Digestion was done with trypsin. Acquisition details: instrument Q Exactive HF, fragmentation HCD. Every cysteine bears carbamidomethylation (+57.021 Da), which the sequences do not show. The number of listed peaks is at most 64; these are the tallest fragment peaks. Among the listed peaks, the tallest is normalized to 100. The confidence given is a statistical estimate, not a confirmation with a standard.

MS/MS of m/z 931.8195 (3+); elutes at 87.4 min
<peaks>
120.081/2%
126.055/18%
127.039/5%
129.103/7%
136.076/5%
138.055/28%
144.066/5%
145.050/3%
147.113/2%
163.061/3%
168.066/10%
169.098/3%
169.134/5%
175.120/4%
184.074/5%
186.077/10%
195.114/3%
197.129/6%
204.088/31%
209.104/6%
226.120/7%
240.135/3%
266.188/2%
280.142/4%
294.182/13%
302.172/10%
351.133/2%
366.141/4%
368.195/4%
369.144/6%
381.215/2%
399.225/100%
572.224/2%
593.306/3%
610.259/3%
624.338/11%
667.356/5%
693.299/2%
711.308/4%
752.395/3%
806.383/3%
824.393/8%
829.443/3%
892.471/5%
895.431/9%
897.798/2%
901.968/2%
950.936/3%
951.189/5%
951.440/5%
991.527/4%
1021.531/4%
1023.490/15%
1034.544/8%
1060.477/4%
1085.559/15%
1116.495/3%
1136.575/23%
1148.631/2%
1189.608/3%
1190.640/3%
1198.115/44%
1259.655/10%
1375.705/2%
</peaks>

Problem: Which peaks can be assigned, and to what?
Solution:
y4+	399.225
b24++	1198.115
b11+	1136.575
b10+	1023.490
b22++	1085.559
internal-PPV	294.182
y6+	624.338
y3+	302.172
b9+	895.431
b8+	824.393
internal-QP	226.120
b2+	209.104
internal-PV	197.129
internal-PV-CO	169.134
internal-PAAQ	368.195
b21++	1021.531
y10+	991.527
b3+	280.142
b7+	711.308
y7+	752.395
b6+	610.259
b8-H2O+	806.383
internal-PP	195.114
b24-NH3++	1189.608
y17++	829.443
internal-PAA	240.135
internal-PA	169.098
internal-PAAQPQ	593.306
b18++	901.968
b14+	1375.705
b7-H2O+	693.299
y4-H2O+	381.215

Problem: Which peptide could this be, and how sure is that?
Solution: {"AHASQDTLAQLPAAQGNKPAAQPQPPVS": "99%"}